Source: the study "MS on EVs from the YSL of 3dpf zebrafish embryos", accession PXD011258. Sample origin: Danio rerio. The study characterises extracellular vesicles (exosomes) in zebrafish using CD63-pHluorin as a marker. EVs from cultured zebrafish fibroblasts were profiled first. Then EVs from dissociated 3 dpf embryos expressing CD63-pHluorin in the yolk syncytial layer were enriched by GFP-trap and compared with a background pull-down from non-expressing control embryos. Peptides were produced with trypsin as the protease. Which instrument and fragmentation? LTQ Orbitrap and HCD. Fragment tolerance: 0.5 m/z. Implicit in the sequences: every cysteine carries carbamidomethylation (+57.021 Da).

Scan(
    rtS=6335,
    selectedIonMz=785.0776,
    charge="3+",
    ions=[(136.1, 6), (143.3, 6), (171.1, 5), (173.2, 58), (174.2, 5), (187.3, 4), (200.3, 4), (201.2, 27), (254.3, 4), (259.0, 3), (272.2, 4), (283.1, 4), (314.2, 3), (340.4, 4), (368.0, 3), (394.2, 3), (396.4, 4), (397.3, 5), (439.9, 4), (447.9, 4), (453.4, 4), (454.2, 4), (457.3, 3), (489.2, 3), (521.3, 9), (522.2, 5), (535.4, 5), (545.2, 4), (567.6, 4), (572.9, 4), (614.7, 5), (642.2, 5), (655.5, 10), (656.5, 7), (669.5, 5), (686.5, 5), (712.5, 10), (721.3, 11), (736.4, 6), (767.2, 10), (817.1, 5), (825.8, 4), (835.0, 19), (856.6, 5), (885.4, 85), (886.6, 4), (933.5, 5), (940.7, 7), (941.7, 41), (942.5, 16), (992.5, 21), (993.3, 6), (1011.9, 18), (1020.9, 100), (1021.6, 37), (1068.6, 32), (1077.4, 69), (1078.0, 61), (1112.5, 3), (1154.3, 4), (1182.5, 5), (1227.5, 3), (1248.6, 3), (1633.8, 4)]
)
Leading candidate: SILGTLTVEQIYQDRDQFAR (90%)
PTMs: none
Elemental formula: C103H165N29O34
Calculated mass: 2352.2074 Da
Cleavages seen: 6 of 19
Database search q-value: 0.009
Protein: Flotillin (flot2b, Q6PFT0)
Taxon: Danio rerio
Observed mass: 2352.211 Da
Residues the ladder does not order: S1-I2, G4-T5, V8-D16, Q17-R20
Ion assignments: 136.1 (Imm-Y), 173.2 (a2), 201.2 (b2), 314.2 (b3), 521.3 (y4), 686.5 (b7), 885.4 (y14^2), 941.7 (y15^2), 1011.9 (y17-H2O^2 or y17-NH3^2), 1020.9 (y17^2), 1077.4 (y18^2)